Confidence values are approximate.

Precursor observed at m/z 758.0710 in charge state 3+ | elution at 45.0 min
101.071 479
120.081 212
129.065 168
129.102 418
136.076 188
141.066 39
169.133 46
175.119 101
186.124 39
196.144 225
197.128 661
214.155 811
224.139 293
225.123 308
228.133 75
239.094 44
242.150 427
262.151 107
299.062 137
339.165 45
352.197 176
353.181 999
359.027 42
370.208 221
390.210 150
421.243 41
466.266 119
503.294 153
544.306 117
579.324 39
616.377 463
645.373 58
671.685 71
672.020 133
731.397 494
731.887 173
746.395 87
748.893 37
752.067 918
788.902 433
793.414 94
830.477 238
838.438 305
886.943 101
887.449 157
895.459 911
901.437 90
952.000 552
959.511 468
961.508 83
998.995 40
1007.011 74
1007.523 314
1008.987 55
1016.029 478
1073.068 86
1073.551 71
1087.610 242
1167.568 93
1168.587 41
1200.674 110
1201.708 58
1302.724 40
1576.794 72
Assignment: QLQINVDC(+57.02)TLKEVDLLQSR
Match confidence: secure
Modifications: carbamidomethylation on C8 | Elemental formula: C96H166N28O33S | Precursor mass error: +0.8 ppm | Share of listed intensity explained: 74% | Cleavages seen: 14 of 18 | Source protein: TGF-beta-activated kinase 1 and MAP3K7-binding protein 3 (TAB3, Q8N5C8) | Measured neutral mass: 2271.191 Da | Order not shown by the fragments: Q1-L2, D7-L10
Assignments: {"175.119": "y1", "262.151": "y2", "390.210": "y3", "503.294": "y4", "616.377": "y5", "731.397": "y6", "830.477": "y7", "959.511": "y8", "1087.610": "y9", "544.306": "y9^2", "1576.794": "y13", "788.902": "y13^2", "838.438": "y14^2", "895.459": "y15^2", "952.000": "y16^2", "1016.029": "y17^2", "242.150": "b2", "370.208": "b3", "886.943": "y15-NH3^2", "1007.523": "y17-NH3^2", "224.139": "b2-H2O", "225.123": "b2-NH3", "352.197": "b3-H2O", "353.181": "b3-NH3", "466.266": "b4-NH3", "579.324": "b5-H2O", "793.414": "b7-H2O", "101.071": "a1", "214.155": "a2", "752.067": "prec-H2O^3", "228.133": "int(IN)", "887.449": "y15-NH3^2 isotope"}

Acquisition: The specimen is from Homo sapiens. Sample conditions: strain: HEK293; material: cells; extract: anti-FLAG immunoprecipitate. Protease for the digest: trypsin. The experiment used HCD for fragmentation.